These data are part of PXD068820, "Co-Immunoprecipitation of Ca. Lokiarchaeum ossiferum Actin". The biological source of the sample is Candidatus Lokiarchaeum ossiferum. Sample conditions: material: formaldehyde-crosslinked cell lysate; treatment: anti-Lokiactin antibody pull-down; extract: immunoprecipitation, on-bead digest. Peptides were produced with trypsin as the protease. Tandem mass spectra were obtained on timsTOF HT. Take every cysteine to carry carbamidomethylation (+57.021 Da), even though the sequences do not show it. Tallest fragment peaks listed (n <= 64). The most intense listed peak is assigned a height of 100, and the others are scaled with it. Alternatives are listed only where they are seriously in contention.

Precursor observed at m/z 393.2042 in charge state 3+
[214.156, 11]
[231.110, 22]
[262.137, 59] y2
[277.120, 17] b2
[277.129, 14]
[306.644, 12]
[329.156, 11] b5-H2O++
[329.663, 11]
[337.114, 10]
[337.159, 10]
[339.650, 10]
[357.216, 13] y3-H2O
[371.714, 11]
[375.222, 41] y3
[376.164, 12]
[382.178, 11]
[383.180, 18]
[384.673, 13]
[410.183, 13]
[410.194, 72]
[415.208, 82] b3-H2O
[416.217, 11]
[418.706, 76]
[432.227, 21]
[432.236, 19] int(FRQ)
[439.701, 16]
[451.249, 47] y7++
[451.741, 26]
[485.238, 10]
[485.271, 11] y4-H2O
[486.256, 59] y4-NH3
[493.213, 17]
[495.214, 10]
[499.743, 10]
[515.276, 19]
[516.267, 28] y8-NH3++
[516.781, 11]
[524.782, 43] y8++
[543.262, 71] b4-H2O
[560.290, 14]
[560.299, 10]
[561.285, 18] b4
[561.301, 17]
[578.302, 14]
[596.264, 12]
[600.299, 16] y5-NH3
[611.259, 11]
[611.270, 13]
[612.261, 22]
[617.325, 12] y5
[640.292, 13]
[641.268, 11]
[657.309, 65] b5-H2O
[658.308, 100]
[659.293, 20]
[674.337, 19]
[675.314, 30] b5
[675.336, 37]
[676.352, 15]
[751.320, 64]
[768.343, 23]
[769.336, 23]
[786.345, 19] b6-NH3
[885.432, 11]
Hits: {"EFRQNQIDK": 0.99}
Elemental formula: C50H80N16O17
Calculated mass: 1176.5887 Da
Intensity explained: 42%
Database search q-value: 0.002